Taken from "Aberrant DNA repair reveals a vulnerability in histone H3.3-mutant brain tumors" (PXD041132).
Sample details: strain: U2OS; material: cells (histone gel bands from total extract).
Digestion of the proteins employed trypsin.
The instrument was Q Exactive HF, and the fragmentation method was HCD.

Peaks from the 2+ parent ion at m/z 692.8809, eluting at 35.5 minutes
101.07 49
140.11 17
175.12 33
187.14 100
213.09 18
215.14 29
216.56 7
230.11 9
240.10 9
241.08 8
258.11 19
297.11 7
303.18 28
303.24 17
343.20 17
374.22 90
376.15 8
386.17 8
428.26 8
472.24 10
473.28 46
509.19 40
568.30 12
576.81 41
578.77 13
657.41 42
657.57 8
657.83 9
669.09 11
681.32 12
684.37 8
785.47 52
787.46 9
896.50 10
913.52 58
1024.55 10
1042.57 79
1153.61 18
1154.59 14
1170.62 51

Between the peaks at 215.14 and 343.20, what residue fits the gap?
Measured gap 128.06 versus residue mass 128.06: a match to glutamine (Q).

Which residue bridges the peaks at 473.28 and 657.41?
The spacing of 184.13 matches lysine (K) with propionylation, whose residue mass is 184.12.

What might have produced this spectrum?
TLQEQQK(+56.03)VAQR
P(correct): 0.90

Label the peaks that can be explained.
101.07 [Imm-Q] | 175.12 [y1+] | 187.14 [a2+] | 215.14 [b2+] | 230.11 [int. QE-CO] | 240.10 [int. QE-H2O] | 258.11 [int. QE] | 303.18 [y2+] | 343.20 [b3+] | 374.22 [y3+] | 386.17 [int. QEQ] | 472.24 [b4+] | 473.28 [y4+] | 576.81 [y9-H2O++] | 657.41 [y5+] | 684.37 [precursor-NH3++] | 785.47 [y6+] | 896.50 [y7-NH3+] | 913.52 [y7+] | 1024.55 [y8-H2O+] | 1042.57 [y8+] | 1170.62 [y9+]